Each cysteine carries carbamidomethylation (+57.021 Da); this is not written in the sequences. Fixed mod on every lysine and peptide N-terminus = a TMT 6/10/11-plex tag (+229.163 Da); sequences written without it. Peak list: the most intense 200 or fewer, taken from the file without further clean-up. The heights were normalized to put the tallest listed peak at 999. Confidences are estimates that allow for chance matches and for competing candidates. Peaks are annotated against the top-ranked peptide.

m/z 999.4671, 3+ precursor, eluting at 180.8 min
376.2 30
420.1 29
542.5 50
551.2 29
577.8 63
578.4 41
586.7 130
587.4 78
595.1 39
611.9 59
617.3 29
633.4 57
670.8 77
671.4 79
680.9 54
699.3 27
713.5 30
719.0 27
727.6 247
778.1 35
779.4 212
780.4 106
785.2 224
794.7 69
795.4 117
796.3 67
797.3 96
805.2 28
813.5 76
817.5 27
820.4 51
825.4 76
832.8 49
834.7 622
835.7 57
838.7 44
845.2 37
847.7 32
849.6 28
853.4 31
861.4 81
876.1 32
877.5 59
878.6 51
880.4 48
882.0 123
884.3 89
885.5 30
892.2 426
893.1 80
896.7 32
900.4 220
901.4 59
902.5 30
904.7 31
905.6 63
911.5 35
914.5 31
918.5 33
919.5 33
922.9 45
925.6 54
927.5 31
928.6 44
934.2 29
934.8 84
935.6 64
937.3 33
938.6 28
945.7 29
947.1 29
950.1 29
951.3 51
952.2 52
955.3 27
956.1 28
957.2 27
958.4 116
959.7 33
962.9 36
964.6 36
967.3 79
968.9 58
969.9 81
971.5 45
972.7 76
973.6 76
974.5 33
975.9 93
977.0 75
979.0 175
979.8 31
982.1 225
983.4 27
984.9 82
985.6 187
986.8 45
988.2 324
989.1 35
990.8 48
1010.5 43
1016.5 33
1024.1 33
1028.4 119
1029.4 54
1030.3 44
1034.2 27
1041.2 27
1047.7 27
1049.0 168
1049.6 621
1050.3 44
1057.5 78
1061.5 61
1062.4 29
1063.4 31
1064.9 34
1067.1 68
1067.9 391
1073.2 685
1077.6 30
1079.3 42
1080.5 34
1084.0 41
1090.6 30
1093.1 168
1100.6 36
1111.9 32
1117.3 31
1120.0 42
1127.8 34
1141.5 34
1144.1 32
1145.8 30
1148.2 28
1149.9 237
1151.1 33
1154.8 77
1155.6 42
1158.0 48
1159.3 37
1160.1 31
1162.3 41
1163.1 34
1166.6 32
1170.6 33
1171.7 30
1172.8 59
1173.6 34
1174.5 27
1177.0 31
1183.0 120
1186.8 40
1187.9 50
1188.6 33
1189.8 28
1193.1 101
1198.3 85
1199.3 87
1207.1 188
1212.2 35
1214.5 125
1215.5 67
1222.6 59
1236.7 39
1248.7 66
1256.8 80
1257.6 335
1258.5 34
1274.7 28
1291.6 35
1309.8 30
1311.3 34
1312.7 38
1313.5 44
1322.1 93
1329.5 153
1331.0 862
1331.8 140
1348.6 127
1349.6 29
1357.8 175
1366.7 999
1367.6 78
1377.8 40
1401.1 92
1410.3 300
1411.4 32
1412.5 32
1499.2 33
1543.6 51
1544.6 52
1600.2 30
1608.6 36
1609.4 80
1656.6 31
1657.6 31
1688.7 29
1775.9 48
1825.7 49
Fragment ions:
- y6+, 699.3
- y8+ +SN, 900.4
- y9+ +Q, 1028.4
- y10+ +W, 1214.5
- y11+ +D, 1329.5
- y13+ +DV, 1543.6
- y14+ +L, 1656.6
- y21++, 1183.0
- b3+ +QQF, 633.4
- b5+ +PF, 877.5
- b8++ +HSA, 586.7
- b11++ +PAL, 727.6
- b12++ +D, 785.2
- b13++ +V, 834.7
- b14++ +D, 892.2
- b15++ +W, 984.9
- b16++ +Q, 1049.0
- b18++ +SN, 1149.9
- b19++ +N, 1207.1
- b20++ +T, 1257.6
- b21++ +F, 1331.0
- b22++ +A, 1366.7
- y7-H2O+, 795.4
- b21-NH3++ or b21-H2O++, 1322.1
- b23-H2O++ or b23-NH3++, 1401.1
- y8+ 13C, 901.4
- y9+ 13C, 1029.4
- y10+ 13C, 1215.5
- y13+ 13C, 1544.6
- y14+ 13C, 1657.6
Candidates:
1) QQFPFHSAPALDVDWQSNNTFASC 99%
Calculated monoisotopic mass: 2995.3762 Da; Precursor error: +1.1 ppm; Matched intensity: 36%; Bond coverage: 15 of 23; Organism: Homo sapiens; Order not fixed by the main ion series: Q1-F3, P4-F5, H6-A8, P9-A10, S17-N18, S23-C24

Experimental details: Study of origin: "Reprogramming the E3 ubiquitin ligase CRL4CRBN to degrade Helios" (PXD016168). Origin (species): Homo sapiens. Enzymatic digestion was performed using trypsin. MS2 spectra: CID, acquired on Orbitrap Fusion Lumos. Fragment m/z values are accurate only to about 0.5.